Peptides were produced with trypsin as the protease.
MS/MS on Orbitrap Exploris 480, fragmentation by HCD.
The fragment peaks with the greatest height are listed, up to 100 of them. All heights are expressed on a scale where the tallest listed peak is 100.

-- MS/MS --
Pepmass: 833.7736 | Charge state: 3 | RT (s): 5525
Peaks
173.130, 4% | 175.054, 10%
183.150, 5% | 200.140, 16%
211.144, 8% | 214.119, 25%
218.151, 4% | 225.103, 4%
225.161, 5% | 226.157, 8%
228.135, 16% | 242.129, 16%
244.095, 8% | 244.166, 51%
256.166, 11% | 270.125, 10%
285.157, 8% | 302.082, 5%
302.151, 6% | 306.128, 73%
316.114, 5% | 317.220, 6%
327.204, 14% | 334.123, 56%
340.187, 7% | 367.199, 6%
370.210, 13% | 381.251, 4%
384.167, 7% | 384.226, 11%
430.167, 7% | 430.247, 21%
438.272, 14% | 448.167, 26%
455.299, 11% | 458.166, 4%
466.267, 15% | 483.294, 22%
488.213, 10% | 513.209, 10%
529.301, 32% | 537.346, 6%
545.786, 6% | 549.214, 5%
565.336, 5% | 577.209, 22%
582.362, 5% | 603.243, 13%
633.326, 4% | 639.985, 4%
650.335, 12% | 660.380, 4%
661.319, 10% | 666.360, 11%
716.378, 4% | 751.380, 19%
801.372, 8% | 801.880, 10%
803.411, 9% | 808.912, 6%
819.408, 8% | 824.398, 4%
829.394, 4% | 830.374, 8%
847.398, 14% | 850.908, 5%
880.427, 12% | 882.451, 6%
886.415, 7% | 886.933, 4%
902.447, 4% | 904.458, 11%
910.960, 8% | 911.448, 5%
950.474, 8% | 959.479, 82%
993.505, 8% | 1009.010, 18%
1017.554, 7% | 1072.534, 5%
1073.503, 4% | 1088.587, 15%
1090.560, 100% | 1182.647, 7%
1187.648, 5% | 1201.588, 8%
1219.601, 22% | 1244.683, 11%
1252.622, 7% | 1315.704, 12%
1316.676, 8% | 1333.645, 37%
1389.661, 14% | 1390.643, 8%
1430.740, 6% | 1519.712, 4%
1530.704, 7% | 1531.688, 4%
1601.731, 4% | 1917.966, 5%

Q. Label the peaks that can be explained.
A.
mz,ion
218.15,y2 +AK
317.22,y3 +V
529.30,y5 +PD
666.36,y6 +H
803.41,y7 +H
904.46,y8 +T
1017.55,y9 +L
1088.59,y10 +A
1187.65,y11 +V
1244.68,y12 +G
1315.70,y13 +A
1430.74,y14 +D
808.91,y16²⁺ +GE
882.45,y17²⁺ +F
910.96,y18²⁺ +G
1917.97,y19 +P
959.48,y19²⁺
1009.01,y20²⁺ +V
256.17,b3 +GVV
370.21,b4 +N
483.29,b5 +I
582.36,b6 +V
200.14,y2-H2O
902.45,y18-NH3²⁺
950.47,y19-H2O²⁺
466.27,b5-NH3
565.34,b6-NH3
455.30,a5
228.14,AGV internal
244.10,DAG internal
302.15,PGF internal
316.11,EDA internal
327.20,VNI internal
488.21,PGFGE internal
603.24,PGFGED internal

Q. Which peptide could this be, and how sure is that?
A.
* GVVNIVPGFGEDAGVALTHHPDVAK (confident, 99%)

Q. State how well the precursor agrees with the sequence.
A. Expected m/z 833.7712; deviation +2.9 ppm.

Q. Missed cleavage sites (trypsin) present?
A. No, none.